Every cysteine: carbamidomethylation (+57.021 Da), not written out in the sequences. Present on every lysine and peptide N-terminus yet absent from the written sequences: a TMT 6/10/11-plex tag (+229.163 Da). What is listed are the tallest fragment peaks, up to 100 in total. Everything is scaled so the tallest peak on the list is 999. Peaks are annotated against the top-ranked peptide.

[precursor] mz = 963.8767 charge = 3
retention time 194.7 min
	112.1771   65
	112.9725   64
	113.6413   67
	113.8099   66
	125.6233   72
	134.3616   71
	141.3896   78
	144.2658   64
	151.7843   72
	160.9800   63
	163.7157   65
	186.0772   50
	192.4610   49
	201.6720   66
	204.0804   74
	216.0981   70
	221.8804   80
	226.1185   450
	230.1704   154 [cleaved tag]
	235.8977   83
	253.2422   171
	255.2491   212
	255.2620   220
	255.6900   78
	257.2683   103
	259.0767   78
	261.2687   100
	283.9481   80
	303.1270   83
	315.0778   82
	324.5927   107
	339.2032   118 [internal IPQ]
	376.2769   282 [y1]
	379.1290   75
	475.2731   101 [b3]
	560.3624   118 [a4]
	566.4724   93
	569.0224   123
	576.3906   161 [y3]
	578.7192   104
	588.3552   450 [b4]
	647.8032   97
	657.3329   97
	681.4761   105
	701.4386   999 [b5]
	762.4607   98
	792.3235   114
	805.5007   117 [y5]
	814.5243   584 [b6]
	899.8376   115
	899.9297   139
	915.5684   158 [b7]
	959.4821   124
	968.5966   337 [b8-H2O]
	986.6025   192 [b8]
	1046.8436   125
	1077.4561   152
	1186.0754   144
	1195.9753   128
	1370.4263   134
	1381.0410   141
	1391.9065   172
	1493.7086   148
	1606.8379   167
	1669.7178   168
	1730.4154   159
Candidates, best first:
- ASSILLTAIPQISQMDWTQTVK, fairly confident
Share of listed intensity explained: 39%
Cleavages seen: 9 of 21
Protein's organism: Cyprinodon variegatus
Precursor neutral mass: 2888.608 Da
Order not shown by the fragments: A1-S3, I9-W17, T18-Q19, T20-V21

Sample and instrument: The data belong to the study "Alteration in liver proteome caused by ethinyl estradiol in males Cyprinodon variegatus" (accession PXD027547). Sample origin: Cyprinodon variegatus. Digestion of the proteins employed trypsin. MS instrument: LTQ Orbitrap Elite.